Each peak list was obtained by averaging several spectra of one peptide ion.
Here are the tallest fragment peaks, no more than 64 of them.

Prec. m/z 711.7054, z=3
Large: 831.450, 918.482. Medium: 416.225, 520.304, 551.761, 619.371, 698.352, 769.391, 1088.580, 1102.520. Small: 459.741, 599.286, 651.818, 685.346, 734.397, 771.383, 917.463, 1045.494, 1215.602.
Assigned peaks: 831.450 is y7, 918.482 is y8, 520.304 is y4, 1102.520 is b10, 769.391 is b7, 698.352 is b6, 551.761 is b10 2+, 416.225 is y7 2+, 619.371 is y5, 1088.580 is y10, 599.286 is b5, 734.397 is y6, 651.818 is b12 2+, 459.741 is y8 2+, 1045.494 is b9, 1215.602 is b11, 685.346 is internal-PDVPLY
Best hit: YVQHAVAFEGISPDVPLYK
Posterior probability: 0.99
Mods: none
Molecular formula: C101H149N23O28
Backbone bonds with an ion: 10 of 18
Order not fixed by the main ion series: Y1-A5, F8-E9, P16-K19

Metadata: Material from Zea mays was analysed. Fragmentation = CID.